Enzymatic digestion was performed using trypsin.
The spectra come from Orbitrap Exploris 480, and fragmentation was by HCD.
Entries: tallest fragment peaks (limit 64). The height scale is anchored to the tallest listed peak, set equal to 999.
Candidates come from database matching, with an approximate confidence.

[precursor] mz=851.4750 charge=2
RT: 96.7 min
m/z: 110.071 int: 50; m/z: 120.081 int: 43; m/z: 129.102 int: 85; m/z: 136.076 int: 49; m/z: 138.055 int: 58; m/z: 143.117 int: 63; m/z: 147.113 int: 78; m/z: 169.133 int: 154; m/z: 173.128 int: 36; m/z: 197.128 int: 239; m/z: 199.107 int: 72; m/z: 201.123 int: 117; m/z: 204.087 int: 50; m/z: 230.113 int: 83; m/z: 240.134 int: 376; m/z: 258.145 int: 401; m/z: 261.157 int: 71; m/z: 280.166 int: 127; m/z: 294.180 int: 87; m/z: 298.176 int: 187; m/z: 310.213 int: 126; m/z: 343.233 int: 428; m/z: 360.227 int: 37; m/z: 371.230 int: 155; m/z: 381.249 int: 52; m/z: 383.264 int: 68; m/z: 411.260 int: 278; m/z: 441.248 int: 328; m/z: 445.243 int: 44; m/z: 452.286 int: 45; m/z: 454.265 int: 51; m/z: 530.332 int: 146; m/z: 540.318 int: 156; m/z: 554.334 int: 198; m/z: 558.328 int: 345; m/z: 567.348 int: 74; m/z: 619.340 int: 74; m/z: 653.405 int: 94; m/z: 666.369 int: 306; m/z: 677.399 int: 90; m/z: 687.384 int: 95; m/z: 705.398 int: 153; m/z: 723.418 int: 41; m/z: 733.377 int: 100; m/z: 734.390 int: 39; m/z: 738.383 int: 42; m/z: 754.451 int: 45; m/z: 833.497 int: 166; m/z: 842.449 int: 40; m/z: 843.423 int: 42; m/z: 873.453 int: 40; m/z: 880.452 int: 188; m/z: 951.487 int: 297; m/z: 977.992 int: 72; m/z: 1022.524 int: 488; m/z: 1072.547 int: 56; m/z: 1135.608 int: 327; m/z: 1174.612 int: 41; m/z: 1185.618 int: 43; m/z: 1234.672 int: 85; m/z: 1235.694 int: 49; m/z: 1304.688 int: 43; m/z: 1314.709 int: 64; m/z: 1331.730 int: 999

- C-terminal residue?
  It is lysine (K).

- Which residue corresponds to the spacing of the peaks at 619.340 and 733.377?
  The residue matching the gap of 114.037 is asparagine (N), residue mass 114.043.

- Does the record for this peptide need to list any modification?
  No modification to report.

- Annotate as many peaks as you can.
  120.081 imm. F
129.102 y1-H2O
147.113 y1
169.133 int PV-CO
173.128 a2
197.128 int PV
201.123 b2
240.134 b3-H2O
258.145 b3
310.213 int LPV
343.233 a4
371.230 b4
381.249 int PVIA
452.286 int PVIAA
567.348 b6
619.340 y6
666.369 y13(2+)
733.377 y7
880.452 y8
951.487 y9
1022.524 y10
1135.608 y11
1234.672 y12
1314.709 y13-NH3
1331.730 y13

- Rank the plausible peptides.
  LSGLPVIAAFNGTSNLK (high)